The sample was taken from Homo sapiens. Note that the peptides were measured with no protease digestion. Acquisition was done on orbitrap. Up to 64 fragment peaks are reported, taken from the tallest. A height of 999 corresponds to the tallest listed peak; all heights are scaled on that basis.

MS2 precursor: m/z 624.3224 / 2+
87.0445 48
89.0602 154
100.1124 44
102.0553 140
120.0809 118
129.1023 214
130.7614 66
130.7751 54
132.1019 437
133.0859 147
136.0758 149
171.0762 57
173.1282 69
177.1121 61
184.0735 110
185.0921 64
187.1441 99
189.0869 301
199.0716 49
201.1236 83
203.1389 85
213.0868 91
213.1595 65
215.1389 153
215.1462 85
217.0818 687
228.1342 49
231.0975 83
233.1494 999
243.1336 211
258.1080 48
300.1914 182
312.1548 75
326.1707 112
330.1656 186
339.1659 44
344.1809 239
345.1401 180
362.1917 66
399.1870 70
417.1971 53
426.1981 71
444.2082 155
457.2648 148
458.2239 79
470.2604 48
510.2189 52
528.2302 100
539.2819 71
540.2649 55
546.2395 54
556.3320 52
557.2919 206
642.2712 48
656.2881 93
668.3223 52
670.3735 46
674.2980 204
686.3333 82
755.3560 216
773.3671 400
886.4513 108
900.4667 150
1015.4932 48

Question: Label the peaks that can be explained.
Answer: {"imm. E": 102.06, "y1": 132.10, "int. LS-CO": 173.13, "a2": 189.09, "b2-H2O": 199.07, "int. LS": 201.12, "int. ET-H2O": 213.09, "int. VL": 213.16, "y2-H2O": 215.14, "b2": 217.08, "int. QV": 228.13, "int. ET": 231.10, "y2": 233.15, "int. EL": 243.13, "int. EQ": 258.11, "b3-H2O": 312.15, "b3": 330.17, "y3-H2O": 344.18, "int. SEQ": 345.14, "y3": 362.19, "b4-H2O": 399.19, "b4": 417.20, "int. SEQV": 444.21, "y4-H2O": 457.26, "int. LSEQ": 458.22, "int. EQVL": 470.26, "b5-H2O": 528.23, "b5": 546.24, "y5-H2O": 556.33, "b6-H2O": 656.29, "b6": 674.30, "b7-H2O": 755.36, "b7": 773.37, "b8": 886.45, "y8-H2O": 900.47, "b9": 1015.49}

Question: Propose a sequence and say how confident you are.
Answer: {"SELSEQVLETL": "99%"}

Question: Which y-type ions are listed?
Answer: y1, y2 and y3.

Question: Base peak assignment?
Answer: At m/z 233.1494 the ion is y2, which denotes the last 2 residues (TL), charge 1+.